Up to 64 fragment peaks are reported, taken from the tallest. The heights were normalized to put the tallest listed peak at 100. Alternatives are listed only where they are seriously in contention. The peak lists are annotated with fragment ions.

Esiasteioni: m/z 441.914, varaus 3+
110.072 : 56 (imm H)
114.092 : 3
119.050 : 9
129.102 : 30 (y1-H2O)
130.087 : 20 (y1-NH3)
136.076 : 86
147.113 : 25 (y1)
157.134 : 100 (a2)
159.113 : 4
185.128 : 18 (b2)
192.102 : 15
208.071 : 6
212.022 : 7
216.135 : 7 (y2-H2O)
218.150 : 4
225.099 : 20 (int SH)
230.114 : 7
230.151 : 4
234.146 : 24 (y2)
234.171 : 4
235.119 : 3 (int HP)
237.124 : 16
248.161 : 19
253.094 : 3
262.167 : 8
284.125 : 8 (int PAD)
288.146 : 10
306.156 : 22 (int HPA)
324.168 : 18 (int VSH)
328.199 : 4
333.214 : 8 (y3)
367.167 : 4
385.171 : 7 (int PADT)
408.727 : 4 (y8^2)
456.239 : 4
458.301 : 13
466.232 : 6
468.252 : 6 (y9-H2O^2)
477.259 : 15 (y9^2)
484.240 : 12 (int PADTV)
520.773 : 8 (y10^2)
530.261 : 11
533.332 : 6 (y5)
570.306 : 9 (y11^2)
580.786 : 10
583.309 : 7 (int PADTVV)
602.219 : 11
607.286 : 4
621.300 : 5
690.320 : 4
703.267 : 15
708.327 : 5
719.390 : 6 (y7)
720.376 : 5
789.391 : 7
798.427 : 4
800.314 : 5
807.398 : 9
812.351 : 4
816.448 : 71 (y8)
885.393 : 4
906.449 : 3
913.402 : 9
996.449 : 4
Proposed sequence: AIVSHPADTVVSK (prob. 99%)
Mods: none
Calculated mass: 1322.7194 Da
Backbone bonds with an ion: 9 of 12
Peptide ends: one end was not made by the enzyme
Order taken from the database: A1-I2, A7-D8, T9-V10

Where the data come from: Digestion was done with trypsin. Acquisition: HCD on Q Exactive.